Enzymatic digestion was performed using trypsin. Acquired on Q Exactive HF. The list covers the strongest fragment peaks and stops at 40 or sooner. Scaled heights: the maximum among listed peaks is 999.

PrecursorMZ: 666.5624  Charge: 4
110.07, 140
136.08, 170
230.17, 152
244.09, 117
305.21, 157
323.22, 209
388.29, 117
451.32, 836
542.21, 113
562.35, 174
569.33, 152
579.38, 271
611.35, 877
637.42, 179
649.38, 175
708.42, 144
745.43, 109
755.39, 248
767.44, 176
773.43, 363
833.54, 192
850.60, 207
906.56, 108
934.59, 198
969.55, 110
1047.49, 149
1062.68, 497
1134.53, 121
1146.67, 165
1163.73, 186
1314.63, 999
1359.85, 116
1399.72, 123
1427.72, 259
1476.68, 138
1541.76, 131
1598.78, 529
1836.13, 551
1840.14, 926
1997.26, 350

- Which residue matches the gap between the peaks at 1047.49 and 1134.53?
  Gap: 87.04 | Match: serine (S) | Residue mass: 87.03

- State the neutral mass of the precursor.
  Computed: 2662.220 Da. Method: (m/z − 1.00728) × 4.

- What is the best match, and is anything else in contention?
  [TMTpro]-TYADYESVNEC[Carbamidomethyl]MEGVC[Carbamidomethyl]K[TMTpro]
Chance of being right: 99%

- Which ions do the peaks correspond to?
  136.08: Imm-Y | 305.21: cleaved tag | 451.32: y1 | 569.33: b2 | 611.35: y2 | 755.39: b4 | 767.44: y4 | 1047.49: b6 | 1134.53: b7 | 1476.68: b10

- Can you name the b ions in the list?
  b2, b4, b6, b7 and b10.

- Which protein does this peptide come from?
  Enhancer of rudimentary homolog (Erh, A0A8I6GLN9), residues 37 to 53.

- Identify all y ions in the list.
  y1, y2 and y4.

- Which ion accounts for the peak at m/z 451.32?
  The identity of the m/z 451.32 peak is y1: the last residue (K), charge 1+.